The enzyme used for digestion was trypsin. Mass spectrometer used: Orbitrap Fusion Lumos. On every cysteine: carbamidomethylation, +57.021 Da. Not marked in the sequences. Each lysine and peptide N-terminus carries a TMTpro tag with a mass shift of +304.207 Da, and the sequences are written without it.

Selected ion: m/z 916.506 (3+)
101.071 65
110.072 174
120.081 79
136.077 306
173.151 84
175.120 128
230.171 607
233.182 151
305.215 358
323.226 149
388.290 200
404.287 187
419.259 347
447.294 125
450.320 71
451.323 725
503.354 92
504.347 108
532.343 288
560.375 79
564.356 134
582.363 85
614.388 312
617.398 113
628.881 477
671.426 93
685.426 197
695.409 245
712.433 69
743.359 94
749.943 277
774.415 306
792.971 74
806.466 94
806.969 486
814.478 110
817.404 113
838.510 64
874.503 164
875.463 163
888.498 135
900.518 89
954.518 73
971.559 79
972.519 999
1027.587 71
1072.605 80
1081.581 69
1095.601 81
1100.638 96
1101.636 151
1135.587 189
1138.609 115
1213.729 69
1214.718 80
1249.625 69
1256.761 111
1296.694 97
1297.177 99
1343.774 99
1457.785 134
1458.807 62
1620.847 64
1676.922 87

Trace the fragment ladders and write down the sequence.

The precursor ion (m/z 916.506, charge 3+) has a neutral mass of 2746.496 Da.

From a start of water plus a proton (19.018), the y ions read from the C-terminal end:
y1 451.323: +432.305 = K(+304.21)
y2 614.388: +163.065 = Y
y3 774.415: +160.027 = C(+57.02)
y4 875.463: +101.048 = T
y5 972.519: +97.056 = P
y6 1135.587: +163.068 = Y
y7 1249.625: +114.038 = N
Last y ion to MH+: 1497.88 = a stretch that the mass alone does not identify

b fragments, read from the N-terminus, starting with one proton (1.007):
b1 419.259: +418.252 = N with the terminal +304.21
b2 532.343: +113.084 = L/I
b3 695.409: +163.066 = Y
b5 1256.761: +561.352 = perhaps E + K(+304.21) (order unknown)

From b 1256.761, y 1249.625 and the neutral mass: 242.12 = perhaps E + L/I (order unknown)

Result: NLY{561.352}{242.12}NYPTCYK, incomplete where a mass is shown. Each L may be isoleucine.

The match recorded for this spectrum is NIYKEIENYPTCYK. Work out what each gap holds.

K[TMTpro]E weighs 561.345, for the gap of 561.352.
IE weighs 242.127, for the gap of 242.12.
Calculated mass 2746.482 Da; observed 2746.496 Da.

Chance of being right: 99%
Fragment assignments:
mz,ion
451.323,y1
614.388,y2
774.415,y3
875.463,y4
972.519,y5
1135.587,y6
1249.625,y7
419.259,b1
532.343,b2
695.409,b3
564.356,b4++
1256.761,b5
628.881,b5++
685.426,b6++
749.943,b7++
806.969,b8++
888.498,b9++
954.518,y5-H2O
504.347,a2
136.077,immonium Y
305.215,tag ion